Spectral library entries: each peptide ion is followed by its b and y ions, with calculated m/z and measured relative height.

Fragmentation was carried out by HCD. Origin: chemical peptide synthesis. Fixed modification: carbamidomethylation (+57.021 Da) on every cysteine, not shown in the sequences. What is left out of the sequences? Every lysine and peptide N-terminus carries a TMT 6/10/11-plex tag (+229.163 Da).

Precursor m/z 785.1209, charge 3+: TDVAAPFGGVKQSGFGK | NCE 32
331.22 <9.0> "b1"
376.28 <8.0> "y1"
433.30 <12.0> "y2"
446.24 <76.0> "b2"
545.31 <33.0> "b3"
580.37 <6.0> "y3"
605.37 <9.0> "y7²⁺"
616.35 <53.0> "b4"
637.39 <14.0> "y4"
654.91 <4.0> "y8²⁺"
683.42 <4.0> "y9²⁺"
687.39 <47.0> "b5"
711.93 <11.0> "y10²⁺"
724.42 <21.0> "y5"
751.44 <7.0> "b11²⁺"
784.44 <11.0> "b6"
785.46 <100.0> "y11²⁺"
833.99 <36.0> "y12²⁺"
852.48 <13.0> "y6"
858.99 <2.0> "b13²⁺"
869.51 <10.0> "y13²⁺"
887.50 <3.0> "b14²⁺"
905.02 <8.0> "y14²⁺"
931.51 <4.0> "b7"
954.56 <7.0> "y15²⁺"
961.03 <1.0> "b15²⁺"
988.53 <3.0> "b8"
989.54 <2.0> "b16²⁺"
1012.07 <3.0> "y16²⁺"
1045.55 <6.0> "b9"
1144.62 <4.0> "b10"
1209.74 <6.0> "y7"
1308.80 <1.0> "y8"
1365.83 <2.0> "y9"
1422.85 <4.0> "y10"
1569.92 <2.0> "y11"
1666.97 <8.0> "y12"
1738.01 <1.0> "y13"

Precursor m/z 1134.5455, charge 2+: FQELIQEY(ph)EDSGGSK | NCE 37
376.28 <61.0> "y1"
377.24 <44.0> "b1"
463.31 <23.0> "y2"
505.30 <36.0> "b2"
520.33 <24.0> "y3"
577.35 <28.0> "y4"
634.34 <99.0> "b3"
664.38 <81.0> "y5"
747.42 <100.0> "b4"
779.41 <18.0> "y6"
860.51 <55.0> "b5"
908.45 <15.0> "y7"
988.57 <32.0> "b6"
1117.61 <18.0> "b7"
1151.48 <10.0> "y8"
1521.67 <8.0> "y11"
1604.71 <7.0> "b10"

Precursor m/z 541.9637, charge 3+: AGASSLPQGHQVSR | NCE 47
175.12 <31.0> "y1"
262.15 <14.0> "y2"
301.21 <19.0> "b1"
313.67 <6.0> "y5²⁺"
342.18 <3.0> "y6²⁺"
358.23 <28.0> "b2"
361.22 <16.0> "y3"
429.27 <52.0> "b3"
454.74 <2.0> "y8²⁺"
489.28 <24.0> "y4"
516.30 <84.0> "b4"
603.33 <100.0> "b5"
626.34 <15.0> "y5"
683.36 <37.0> "y6"
716.41 <14.0> "b6"
811.42 <19.0> "y7"
908.47 <30.0> "y8"

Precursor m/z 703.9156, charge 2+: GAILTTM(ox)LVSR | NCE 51
175.12 <68.0> "y1"
262.15 <12.0> "y2"
287.19 <52.0> "b1"
358.23 <98.0> "b2"
361.22 <6.0> "y3"
471.31 <100.0> "b3"
474.30 <8.0> "y4"
584.40 <44.0> "b4"
685.44 <19.0> "b5"
786.49 <8.0> "b6"

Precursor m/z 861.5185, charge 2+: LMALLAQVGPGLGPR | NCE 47
175.12 <14.0> "y1"
272.17 <11.0> "y2"
329.19 <13.0> "y3"
343.25 <100.0> "b1"
442.28 <7.0> "y4"
474.29 <84.0> "b2"
499.30 <3.0> "y5"
545.33 <83.0> "b3"
596.35 <13.0> "y6"
653.37 <15.0> "y7"
658.42 <58.0> "b4"
752.44 <8.0> "y8"
771.50 <27.0> "b5"
842.54 <16.0> "b6"
880.50 <5.0> "y9"
951.54 <10.0> "y10"
970.60 <6.0> "b7"
1064.62 <8.0> "y11"
1177.71 <5.0> "y12"
1248.74 <5.0> "y13"
1379.78 <6.0> "y14"

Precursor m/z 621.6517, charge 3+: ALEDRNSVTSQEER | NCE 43
175.12 <100.0> "y1"
301.21 <31.0> "b1"
304.16 <40.0> "y2"
407.73 <14.0> "b5²⁺"
414.29 <30.0> "b2"
433.20 <8.0> "y3"
464.76 <6.0> "b6²⁺"
508.27 <14.0> "b7²⁺"
543.33 <29.0> "b3"
557.81 <10.0> "b8²⁺"
561.26 <7.0> "y4"
603.30 <29.0> "y10²⁺"
608.33 <9.0> "b9²⁺"
648.29 <22.0> "y5"
651.85 <9.0> "b10²⁺"
658.36 <29.0> "b4"
660.81 <15.0> "y11²⁺"
715.88 <10.0> "b11²⁺"
725.33 <2.0> "y12²⁺"
749.34 <35.0> "y6"
780.40 <9.0> "b12²⁺"
781.87 <3.0> "y13²⁺"
844.92 <9.0> "b13²⁺"
848.41 <9.0> "y7"
935.44 <10.0> "y8"
1049.49 <9.0> "y9"

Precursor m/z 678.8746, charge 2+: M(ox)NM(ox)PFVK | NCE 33
376.28 <100.0> "y1"
377.21 <37.0> "b1"
475.34 <22.0> "y2"
491.25 <17.0> "b2"
638.28 <15.0> "b3"
719.47 <89.0> "y4"
866.50 <5.0> "y5"
882.41 <2.0> "b5"
980.54 <9.0> "y6"
981.47 <6.0> "b6"

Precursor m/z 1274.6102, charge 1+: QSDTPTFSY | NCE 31
269.11 <1.0> "y2"
358.23 <19.0> "b1"
416.18 <1.0> "y3"
445.26 <8.0> "b2"
560.29 <100.0> "b3"
614.28 <6.0> "y5"
661.34 <47.0> "b4"
715.33 <1.0> "y6"
758.39 <2.0> "b5"
859.44 <15.0> "b6"
1006.50 <12.0> "b7"
1093.54 <8.0> "b8"

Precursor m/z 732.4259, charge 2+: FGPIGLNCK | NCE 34
376.28 <35.0> "y1"
377.24 <100.0> "b1"
434.26 <64.0> "b2"
515.80 <6.0> "y7²⁺"
531.31 <6.0> "b3"
536.31 <25.0> "y2"
544.31 <6.0> "y8²⁺"
644.40 <22.0> "b4"
650.35 <31.0> "y3"
701.42 <16.0> "b5"
763.43 <9.0> "y4"
814.50 <10.0> "b6"
820.45 <34.0> "y5"
928.55 <7.0> "b7"
933.54 <4.0> "y6"
1030.59 <14.0> "y7"
1087.61 <27.0> "y8"

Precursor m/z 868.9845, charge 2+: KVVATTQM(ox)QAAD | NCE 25
205.08 <1.0> "y2"
404.18 <4.0> "y4"
551.21 <4.0> "y5"
587.43 <3.0> "b1"
593.88 <6.0> "b7²⁺"
667.40 <13.0> "b8²⁺"
686.50 <2.0> "b2"
731.43 <54.0> "b9²⁺"
766.95 <100.0> "b10²⁺"
780.32 <2.0> "y7"
785.56 <8.0> "b3"
802.47 <91.0> "b11²⁺"
856.60 <5.0> "b4"
881.37 <3.0> "y8"
952.40 <2.0> "y9"
957.65 <6.0> "b5"
1058.70 <5.0> "b6"
1186.76 <7.0> "b7"
1333.79 <4.0> "b8"